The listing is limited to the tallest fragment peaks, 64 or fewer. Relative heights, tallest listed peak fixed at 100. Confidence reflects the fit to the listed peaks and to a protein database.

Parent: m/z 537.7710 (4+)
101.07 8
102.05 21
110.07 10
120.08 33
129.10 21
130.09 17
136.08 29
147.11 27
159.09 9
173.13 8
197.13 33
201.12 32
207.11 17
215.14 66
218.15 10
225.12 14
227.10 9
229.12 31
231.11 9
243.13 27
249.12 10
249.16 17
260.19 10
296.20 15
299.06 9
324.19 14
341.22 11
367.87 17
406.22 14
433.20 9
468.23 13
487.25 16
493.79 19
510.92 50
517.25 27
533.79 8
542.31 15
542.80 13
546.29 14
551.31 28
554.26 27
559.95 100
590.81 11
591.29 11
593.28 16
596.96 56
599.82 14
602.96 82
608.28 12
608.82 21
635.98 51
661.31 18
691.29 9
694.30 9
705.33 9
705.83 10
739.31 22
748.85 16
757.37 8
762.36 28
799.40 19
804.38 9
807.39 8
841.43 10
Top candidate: ELVEFAQDDDRLREERK
P(correct): 0.99
Mods: none; Monoisotopic mass: 2147.0607 Da; Error: -2.7 ppm; Share of listed intensity explained: 58%; Cleavages seen: 9 of 16; Protein: Clathrin interactor 1 (CLINT1, Q14677); Organism: Homo sapiens; Measured neutral mass: 2147.055 Da; Residues whose order the peaks leave open: E1-L2, Q7-D8, R11-R16
Matched peaks:
- Imm-Q, 101.07
- a_1, 102.05
- Imm-F, 120.08
- y_1-H2O, 129.10
- y_1-NH3, 130.09
- y_1, 147.11
- internal VE-CO, 201.12
- a_2, 215.14
- b_2-H2O, 225.12
- internal VE, 229.12
- b_2, 243.13
- b_3-H2O, 324.19
- y_8^3, 367.87
- y_9^3, 406.22
- y_11^3, 487.25
- y_7^2, 493.79
- y_12^3, 510.92
- y_8-H2O^2, 542.31
- y_8-NH3^2, 542.80
- y_8^2, 551.31
- y_13^3, 559.95
- y_9-H2O^2, 599.82
- y_14^3, 602.96
- y_9^2, 608.82
- y_15^3, 635.98
- y_12-NH3^2, 757.37
- b_7-H2O, 799.40

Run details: Organism(s): Homo sapiens. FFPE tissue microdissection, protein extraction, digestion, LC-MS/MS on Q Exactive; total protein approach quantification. Conditions of this sample: material: colorectal tissue, microdissected cells (FFPE); clinical group: adenoma. Digestion was done with trypsin. Fragmentation technique: HCD.